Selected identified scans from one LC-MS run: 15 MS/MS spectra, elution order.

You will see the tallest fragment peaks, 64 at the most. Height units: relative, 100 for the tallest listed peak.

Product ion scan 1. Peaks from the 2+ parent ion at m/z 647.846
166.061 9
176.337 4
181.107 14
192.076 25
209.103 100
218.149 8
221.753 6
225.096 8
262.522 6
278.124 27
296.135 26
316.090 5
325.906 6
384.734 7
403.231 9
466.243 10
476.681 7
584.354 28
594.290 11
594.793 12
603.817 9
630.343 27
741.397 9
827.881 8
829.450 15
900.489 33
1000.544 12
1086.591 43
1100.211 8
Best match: AHSVAAQGGINAAK, good, 90%
PTMs: none; Matched intensity: 63%; Organism: Bdellovibrio bacteriovorus
Peak identities: 181.107 = a2 | 209.103 = b2 | 218.149 = y2 | 225.096 = HS internal | 278.124 = b3-H2O | 296.135 = b3 | 403.231 = y4 | 466.243 = b5 | 603.817 = y13-NH3++ | 741.397 = y8-NH3 | 829.450 = y9 | 900.489 = y10 | 1086.591 = y12

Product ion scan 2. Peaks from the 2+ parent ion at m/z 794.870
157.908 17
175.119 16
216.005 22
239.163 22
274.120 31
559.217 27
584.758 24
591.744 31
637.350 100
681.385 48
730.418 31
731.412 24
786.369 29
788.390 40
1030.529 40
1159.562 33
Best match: DWQENKQEEVQR, good, 90%
PTMs: none; Matched intensity: 35%
Peak identities: 175.119 = y1 | 274.120 = a2 | 559.217 = b4 | 788.390 = y6 | 1030.529 = y8 | 1159.562 = y9

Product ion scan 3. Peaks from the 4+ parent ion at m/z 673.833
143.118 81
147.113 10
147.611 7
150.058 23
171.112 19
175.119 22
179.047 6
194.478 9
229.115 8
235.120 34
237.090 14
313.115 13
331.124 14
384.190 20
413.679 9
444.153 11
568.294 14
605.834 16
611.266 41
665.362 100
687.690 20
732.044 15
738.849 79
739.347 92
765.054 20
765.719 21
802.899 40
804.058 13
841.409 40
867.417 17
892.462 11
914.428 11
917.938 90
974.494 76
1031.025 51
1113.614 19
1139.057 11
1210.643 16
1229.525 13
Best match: AVNDTMLLTEKPEDRPQHQQADR, good, 90%
PTMs: none; Matched intensity: 61%; Organism: Bdellovibrio bacteriovorus
Peak identities: 143.118 = a2 | 171.112 = b2 | 175.119 = y1 | 313.115 = NDT-H2O internal | 331.124 = NDT internal | 568.294 = y9++ | 687.690 = y17+++ | 738.849 = y12++ | 739.347 = y12++ iso1 | 765.054 = y19+++ | 802.899 = y13++ | 841.409 = y21+++ | 867.417 = y14++ | 917.938 = y15++ | 974.494 = y16++ | 1031.025 = y17++

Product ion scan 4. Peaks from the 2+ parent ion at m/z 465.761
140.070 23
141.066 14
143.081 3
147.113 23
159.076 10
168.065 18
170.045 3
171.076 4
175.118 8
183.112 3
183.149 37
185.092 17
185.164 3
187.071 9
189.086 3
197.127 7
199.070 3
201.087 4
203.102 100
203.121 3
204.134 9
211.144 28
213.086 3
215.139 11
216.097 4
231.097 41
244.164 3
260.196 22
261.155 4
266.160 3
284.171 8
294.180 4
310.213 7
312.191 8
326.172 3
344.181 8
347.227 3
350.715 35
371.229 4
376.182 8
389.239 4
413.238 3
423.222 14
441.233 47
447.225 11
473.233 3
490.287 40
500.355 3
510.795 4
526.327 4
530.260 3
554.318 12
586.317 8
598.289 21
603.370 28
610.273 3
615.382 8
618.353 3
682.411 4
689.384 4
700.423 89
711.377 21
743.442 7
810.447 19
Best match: TEPLTEIK, firm, 99%
PTMs: none; Matched intensity: 66%; Organism: Bdellovibrio bacteriovorus
Peak identities: 147.113 = y1 | 183.149 = PL-CO internal | 197.127 = LT-H2O internal | 203.102 = a2 | 211.144 = PL internal | 213.086 = b2-H2O | 215.139 = LT internal | 231.097 = b2 | 260.196 = y2 | 294.180 = PLT-H2O internal | 312.191 = PLT internal | 326.172 = LTE-H2O internal | 344.181 = LTE internal | 350.715 = y6++ | 371.229 = y3-H2O | 389.239 = y3 | 413.238 = a4 | 423.222 = b4-H2O | 441.233 = b4 | 490.287 = y4 | 554.318 = PLTEI internal | 603.370 = y5 | 682.411 = y6-H2O | 700.423 = y6

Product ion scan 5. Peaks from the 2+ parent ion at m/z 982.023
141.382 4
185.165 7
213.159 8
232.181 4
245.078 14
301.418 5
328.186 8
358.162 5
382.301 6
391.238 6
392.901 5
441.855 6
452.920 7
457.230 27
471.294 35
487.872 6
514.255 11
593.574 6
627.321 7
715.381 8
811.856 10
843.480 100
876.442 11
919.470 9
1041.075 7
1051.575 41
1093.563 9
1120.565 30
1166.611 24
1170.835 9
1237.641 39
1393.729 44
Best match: IVDELGVADAHPAGARPFK, firm, 99%
PTMs: none; Matched intensity: 68%
Peak identities: 185.165 = a2 | 213.159 = b2 | 245.078 = DE internal | 328.186 = b3 | 358.162 = DEL internal | 391.238 = y3 | 457.230 = b4 | 843.480 = y8 | 1051.575 = y10 | 1120.565 = b11 | 1166.611 = y11 | 1237.641 = y12 | 1393.729 = y14

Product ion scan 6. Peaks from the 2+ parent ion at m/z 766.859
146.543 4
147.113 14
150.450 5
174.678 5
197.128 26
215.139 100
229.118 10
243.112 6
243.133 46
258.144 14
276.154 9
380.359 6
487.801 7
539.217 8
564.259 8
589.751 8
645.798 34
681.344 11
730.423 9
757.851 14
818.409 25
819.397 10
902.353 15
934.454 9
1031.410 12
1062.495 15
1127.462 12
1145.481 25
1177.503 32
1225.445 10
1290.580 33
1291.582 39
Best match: EILDEDHYELEK, firm, 99%
PTMs: none; Matched intensity: 66%; Organism: Bdellovibrio bacteriovorus
Peak identities: 147.113 = y1 | 215.139 = a2 | 229.118 = LD internal | 243.133 = b2 | 258.144 = y2-H2O | 276.154 = y2 | 645.798 = y10++ | 681.344 = y5 | 757.851 = parent-H2O++ | 818.409 = y6 | 1177.503 = y9 | 1290.580 = y10 | 1291.582 = y10 iso1

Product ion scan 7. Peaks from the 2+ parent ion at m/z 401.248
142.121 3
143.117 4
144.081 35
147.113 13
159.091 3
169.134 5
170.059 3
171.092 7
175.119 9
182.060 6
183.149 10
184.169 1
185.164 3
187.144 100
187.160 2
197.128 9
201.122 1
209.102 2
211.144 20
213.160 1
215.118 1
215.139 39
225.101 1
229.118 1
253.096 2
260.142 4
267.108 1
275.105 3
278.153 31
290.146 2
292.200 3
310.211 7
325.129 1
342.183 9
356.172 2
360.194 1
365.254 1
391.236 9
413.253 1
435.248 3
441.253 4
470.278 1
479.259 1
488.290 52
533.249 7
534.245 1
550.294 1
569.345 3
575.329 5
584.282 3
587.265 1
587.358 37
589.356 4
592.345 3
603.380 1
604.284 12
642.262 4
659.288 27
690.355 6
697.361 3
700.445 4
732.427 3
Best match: TLVPLMK, firm, 99%
PTMs: none; Matched intensity: 65%; Organism: Bdellovibrio bacteriovorus
Peak identities: 147.113 = y1 | 183.149 = PL-CO internal | 185.164 = LV-CO internal | 187.144 = a2 | 197.128 = b2-H2O | 211.144 = PL internal | 213.160 = LV internal | 215.139 = b2 | 260.142 = y2-H2O | 278.153 = y2 | 310.211 = LVP internal | 342.183 = PLM internal | 391.236 = y3 | 441.253 = VPLM internal | 470.278 = y4-H2O | 488.290 = y4 | 587.358 = y5 | 700.445 = y6

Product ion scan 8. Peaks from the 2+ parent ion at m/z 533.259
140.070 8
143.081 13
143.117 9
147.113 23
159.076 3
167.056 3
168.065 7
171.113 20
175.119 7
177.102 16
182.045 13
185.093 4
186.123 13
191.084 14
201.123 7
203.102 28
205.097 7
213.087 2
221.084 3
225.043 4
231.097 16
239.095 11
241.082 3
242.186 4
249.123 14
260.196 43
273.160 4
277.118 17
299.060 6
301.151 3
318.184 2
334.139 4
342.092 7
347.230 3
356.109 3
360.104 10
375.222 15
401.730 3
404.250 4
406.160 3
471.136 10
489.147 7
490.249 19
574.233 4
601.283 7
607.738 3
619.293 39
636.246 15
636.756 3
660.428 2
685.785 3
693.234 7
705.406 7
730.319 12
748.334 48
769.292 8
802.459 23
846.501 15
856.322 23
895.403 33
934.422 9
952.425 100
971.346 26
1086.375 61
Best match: LGFEEDDLK, firm, 99%
PTMs: none; Matched intensity: 54%
Peak identities: 143.117 = a2 | 147.113 = y1 | 171.113 = b2 | 177.102 = GF-CO internal | 205.097 = GF internal | 242.186 = y2-H2O | 249.123 = FE-CO internal | 260.196 = y2 | 277.118 = FE internal | 318.184 = b3 | 334.139 = GFE internal | 342.092 = EDD-H2O internal | 360.104 = EDD internal | 375.222 = y3 | 406.160 = FEE internal | 489.147 = EEDD internal | 490.249 = y4 | 601.283 = y5-H2O | 619.293 = y5 | 730.319 = y6-H2O | 748.334 = y6 | 895.403 = y7 | 934.422 = y8-H2O | 952.425 = y8

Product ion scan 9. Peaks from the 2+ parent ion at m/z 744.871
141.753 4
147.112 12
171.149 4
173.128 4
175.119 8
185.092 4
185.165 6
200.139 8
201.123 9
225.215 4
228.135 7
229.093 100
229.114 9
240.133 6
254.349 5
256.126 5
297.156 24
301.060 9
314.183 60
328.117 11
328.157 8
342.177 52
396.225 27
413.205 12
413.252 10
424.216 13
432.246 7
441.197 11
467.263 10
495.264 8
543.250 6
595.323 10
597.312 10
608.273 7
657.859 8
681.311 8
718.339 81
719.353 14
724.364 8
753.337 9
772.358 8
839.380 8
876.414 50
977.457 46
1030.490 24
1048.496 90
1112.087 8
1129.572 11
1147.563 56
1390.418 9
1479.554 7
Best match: GGNIVATGTPDDIMK, firm, 99%
PTMs: none; Matched intensity: 66%; Organism: Bdellovibrio bacteriovorus
Peak identities: 147.112 = y1 | 200.139 = NI-CO internal | 228.135 = NI internal | 229.093 = b3 | 314.183 = a4 | 342.177 = b4 | 424.216 = b5-NH3 | 441.197 = PDDI internal | 595.323 = b7-H2O | 718.339 = y6 | 876.414 = y8 | 977.457 = y9 | 1030.490 = y10-H2O | 1048.496 = y10 | 1147.563 = y11

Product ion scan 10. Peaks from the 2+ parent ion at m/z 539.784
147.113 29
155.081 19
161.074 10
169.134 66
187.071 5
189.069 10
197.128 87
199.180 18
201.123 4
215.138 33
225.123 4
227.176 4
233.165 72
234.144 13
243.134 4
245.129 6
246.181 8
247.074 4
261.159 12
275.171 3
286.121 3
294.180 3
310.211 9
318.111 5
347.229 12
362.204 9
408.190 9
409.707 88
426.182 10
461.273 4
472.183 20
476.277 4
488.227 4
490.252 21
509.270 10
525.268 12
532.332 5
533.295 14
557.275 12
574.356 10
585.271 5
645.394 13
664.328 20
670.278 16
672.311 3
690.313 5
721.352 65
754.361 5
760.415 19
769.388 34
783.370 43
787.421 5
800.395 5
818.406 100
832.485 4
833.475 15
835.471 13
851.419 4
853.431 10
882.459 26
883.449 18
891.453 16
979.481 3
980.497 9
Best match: FLPGMGELSK, firm, 99%
PTMs: none; Matched intensity: 41%; Organism: Bdellovibrio bacteriovorus
Peak identities: 147.113 = y1 | 233.165 = a2 | 234.144 = y2 | 261.159 = b2 | 286.121 = PGM internal | 318.111 = MGE internal | 347.229 = y3 | 409.707 = y8++ | 472.183 = PGMGE internal | 476.277 = y4 | 533.295 = y5 | 585.271 = PGMGEL internal | 664.328 = y6 | 721.352 = y7 | 800.395 = y8-H2O | 818.406 = y8

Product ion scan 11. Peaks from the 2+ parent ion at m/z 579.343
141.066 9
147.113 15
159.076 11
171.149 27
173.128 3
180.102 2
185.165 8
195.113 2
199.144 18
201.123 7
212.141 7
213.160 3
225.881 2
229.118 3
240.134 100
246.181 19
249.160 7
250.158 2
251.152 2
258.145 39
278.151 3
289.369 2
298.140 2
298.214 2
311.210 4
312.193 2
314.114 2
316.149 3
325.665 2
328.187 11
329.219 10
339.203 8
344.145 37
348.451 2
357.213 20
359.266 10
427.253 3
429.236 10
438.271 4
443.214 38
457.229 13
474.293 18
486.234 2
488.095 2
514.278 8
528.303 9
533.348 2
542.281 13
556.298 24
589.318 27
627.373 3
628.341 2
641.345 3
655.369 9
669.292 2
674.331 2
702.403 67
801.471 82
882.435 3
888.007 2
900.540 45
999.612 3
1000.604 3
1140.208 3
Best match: GTVVVIDDLVK, firm, 99%
PTMs: none; Matched intensity: 82%; Organism: Bdellovibrio bacteriovorus
Peak identities: 141.066 = b2-H2O | 147.113 = y1 | 159.076 = b2 | 171.149 = VV-CO internal | 173.128 = TV-CO internal | 185.165 = VI-CO internal | 199.144 = VV internal | 201.123 = TV internal | 213.160 = VI internal | 229.118 = ID internal | 240.134 = b3-H2O | 246.181 = y2 | 258.145 = b3 | 298.214 = VVV internal | 328.187 = VID internal | 329.219 = a4 | 339.203 = b4-H2O | 344.145 = IDD internal | 357.213 = b4 | 359.266 = y3 | 427.253 = VVID internal | 438.271 = b5-H2O | 443.214 = VIDD internal | 457.229 = IDDL internal | 474.293 = y4 | 589.318 = y5 | 702.403 = y6 | 801.471 = y7 | 900.540 = y8 | 999.612 = y9

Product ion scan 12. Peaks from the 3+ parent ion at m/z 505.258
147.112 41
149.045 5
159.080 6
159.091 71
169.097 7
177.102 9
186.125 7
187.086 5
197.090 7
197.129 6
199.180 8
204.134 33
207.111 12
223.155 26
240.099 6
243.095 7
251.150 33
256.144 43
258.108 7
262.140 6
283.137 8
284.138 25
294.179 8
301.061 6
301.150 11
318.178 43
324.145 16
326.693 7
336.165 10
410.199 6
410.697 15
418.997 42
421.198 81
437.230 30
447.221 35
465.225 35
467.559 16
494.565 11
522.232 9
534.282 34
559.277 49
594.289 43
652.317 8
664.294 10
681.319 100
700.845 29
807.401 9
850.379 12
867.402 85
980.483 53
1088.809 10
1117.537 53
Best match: IPWHLWSFENGK, firm, 99%
PTMs: none; Matched intensity: 78%; Organism: Bdellovibrio bacteriovorus
Peak identities: 147.112 = y1 | 159.091 = W immonium | 186.125 = y2-H2O | 204.134 = y2 | 223.155 = HL-CO internal | 251.150 = HL internal | 256.144 = PW-CO internal | 284.138 = PW internal | 301.150 = y3-NH3 | 318.178 = y3 | 324.145 = WH internal | 421.198 = PWH internal | 437.230 = WHL internal | 447.221 = y4 | 534.282 = b4 | 559.277 = y9++ | 594.289 = y5 | 652.317 = y10++ | 664.294 = y6-NH3 | 681.319 = y6 | 700.845 = y11++ | 850.379 = y7-NH3 | 867.402 = y7 | 980.483 = y8 | 1117.537 = y9

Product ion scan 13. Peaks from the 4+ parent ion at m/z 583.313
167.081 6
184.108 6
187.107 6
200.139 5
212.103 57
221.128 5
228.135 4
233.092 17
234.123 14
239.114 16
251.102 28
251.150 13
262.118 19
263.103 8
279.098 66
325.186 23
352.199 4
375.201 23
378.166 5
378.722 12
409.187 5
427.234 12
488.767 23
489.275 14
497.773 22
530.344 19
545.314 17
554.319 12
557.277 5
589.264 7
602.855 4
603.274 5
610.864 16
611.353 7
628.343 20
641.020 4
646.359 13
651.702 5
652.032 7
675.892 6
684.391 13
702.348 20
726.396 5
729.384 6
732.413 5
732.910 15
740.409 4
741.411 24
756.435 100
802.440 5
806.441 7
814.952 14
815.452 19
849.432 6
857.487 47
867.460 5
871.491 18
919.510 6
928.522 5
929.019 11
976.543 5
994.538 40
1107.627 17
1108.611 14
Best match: YDVPNLFNFLLHTPEGGLRK, firm, 99%
PTMs: none; Matched intensity: 81%; Organism: Bdellovibrio bacteriovorus
Peak identities: 184.108 = PN-CO internal | 200.139 = y3-NH3++ | 212.103 = PN internal | 228.135 = NL internal | 234.123 = FN-CO internal | 239.114 = HT internal | 251.102 = a2 | 251.150 = LH internal | 262.118 = FN internal | 279.098 = b2 | 325.186 = PNL internal | 352.199 = LHT internal | 375.201 = NLF internal | 378.166 = b3 | 378.722 = y7++ | 409.187 = FNF internal | 488.767 = y9-H2O++ | 497.773 = y9++ | 530.344 = y5 | 545.314 = y10-H2O++ | 554.319 = y10++ | 589.264 = b5 | 610.864 = y11++ | 651.702 = y17+++ | 652.032 = y17+++ iso1 | 675.892 = y12-NH3++ | 684.391 = y12++ | 702.348 = b6 | 732.413 = y13-H2O++ | 732.910 = y13-NH3++ | 741.411 = y13++ | 756.435 = y7 | 806.441 = y14-NH3++ | 814.952 = y14++ | 815.452 = y14++ iso1 | 857.487 = y8 | 871.491 = y15++ | 919.510 = y16-H2O++ | 928.522 = y16++ | 976.543 = y9-H2O | 994.538 = y9 | 1107.627 = y10

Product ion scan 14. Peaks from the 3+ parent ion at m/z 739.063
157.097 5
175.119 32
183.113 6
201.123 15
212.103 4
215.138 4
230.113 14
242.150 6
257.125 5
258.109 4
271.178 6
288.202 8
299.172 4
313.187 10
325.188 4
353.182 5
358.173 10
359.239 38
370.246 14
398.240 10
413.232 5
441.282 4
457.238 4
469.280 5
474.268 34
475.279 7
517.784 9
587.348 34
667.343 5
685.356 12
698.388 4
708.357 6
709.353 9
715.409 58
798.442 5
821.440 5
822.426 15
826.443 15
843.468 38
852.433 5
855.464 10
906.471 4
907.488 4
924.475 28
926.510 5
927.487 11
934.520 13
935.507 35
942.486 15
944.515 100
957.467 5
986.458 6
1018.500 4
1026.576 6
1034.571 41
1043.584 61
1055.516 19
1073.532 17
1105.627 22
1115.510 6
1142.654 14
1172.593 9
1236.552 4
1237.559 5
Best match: VGAGIASEIGSMVVTQQIDAIR, firm, 99%
PTMs: none; Matched intensity: 76%
Peak identities: 157.097 = b2 | 175.119 = y1 | 183.113 = VT-H2O internal | 201.123 = VT internal | 212.103 = TQ-H2O internal | 230.113 = TQ internal | 242.150 = QI internal | 257.125 = QQ internal | 271.178 = y2-NH3 | 288.202 = y2 | 299.172 = GAGI internal | 313.187 = AGIA internal | 358.173 = TQQ internal | 359.239 = y3 | 370.246 = a5 | 398.240 = b5 | 413.232 = y7-H2O++ | 441.282 = a6 | 457.238 = y4-NH3 | 469.280 = b6 | 474.268 = y4 | 587.348 = y5 | 667.343 = b8-H2O | 685.356 = b8 | 698.388 = y6-NH3 | 715.409 = y6 | 798.442 = b9 | 821.440 = y15-H2O++ | 826.443 = y7-NH3 | 843.468 = y7 | 855.464 = b10 | 924.475 = b11-H2O | 926.510 = y8-H2O | 927.487 = y8-NH3 | 942.486 = b11 | 944.515 = y8 | 1043.584 = y9 | 1055.516 = b12-H2O | 1073.532 = b12 | 1142.654 = y10 | 1172.593 = b13

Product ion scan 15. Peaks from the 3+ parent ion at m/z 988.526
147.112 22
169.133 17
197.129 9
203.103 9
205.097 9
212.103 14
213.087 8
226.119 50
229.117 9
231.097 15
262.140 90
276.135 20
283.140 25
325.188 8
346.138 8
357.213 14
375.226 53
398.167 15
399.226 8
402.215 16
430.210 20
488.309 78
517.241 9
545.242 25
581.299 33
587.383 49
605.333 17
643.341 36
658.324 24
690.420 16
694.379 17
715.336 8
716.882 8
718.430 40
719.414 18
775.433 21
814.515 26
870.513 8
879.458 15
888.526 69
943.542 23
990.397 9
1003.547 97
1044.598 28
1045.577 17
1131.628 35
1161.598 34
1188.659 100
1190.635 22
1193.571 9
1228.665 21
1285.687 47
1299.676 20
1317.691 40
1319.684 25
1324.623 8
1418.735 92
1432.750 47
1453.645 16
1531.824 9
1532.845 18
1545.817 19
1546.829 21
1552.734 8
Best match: KIDFTIGIDPQGFITEGSTENIVLIDK, firm, 99%
PTMs: none; Matched intensity: 74%; Organism: Bdellovibrio bacteriovorus
Peak identities: 147.112 = y1 | 203.103 = TE-CO internal | 205.097 = GF internal | 213.087 = DP internal | 226.119 = PQ internal | 229.117 = ID internal | 231.097 = TE internal | 262.140 = y2 | 283.140 = PQG internal | 357.213 = b3 | 375.226 = y3 | 398.167 = DPQG internal | 399.226 = IGID internal | 430.210 = PQGF internal | 488.309 = y4 | 587.383 = y5 | 605.333 = b5 | 643.341 = b12++ | 716.882 = b13++ | 775.433 = b7 | 814.515 = y7 | 870.513 = b8-H2O | 879.458 = b16-H2O++ | 888.526 = b8 | 943.542 = y8 | 1003.547 = b9 | 1044.598 = y9 | 1131.628 = y10 | 1188.659 = y11 | 1228.665 = b11 | 1285.687 = b12 | 1299.676 = y12-H2O | 1317.691 = y12 | 1418.735 = y13 | 1432.750 = b13 | 1531.824 = y14 | 1545.817 = b14 | 1546.829 = b14 iso1

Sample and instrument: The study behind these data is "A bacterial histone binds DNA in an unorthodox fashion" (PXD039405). Conditions of this sample: organism: Bdellovibrio bacteriovorus; material: cells; extract: whole cell extract; method: Q Exactive, HCD, 120 min gradient. Peptides were produced with trypsin as the protease. Fragmented using HCD.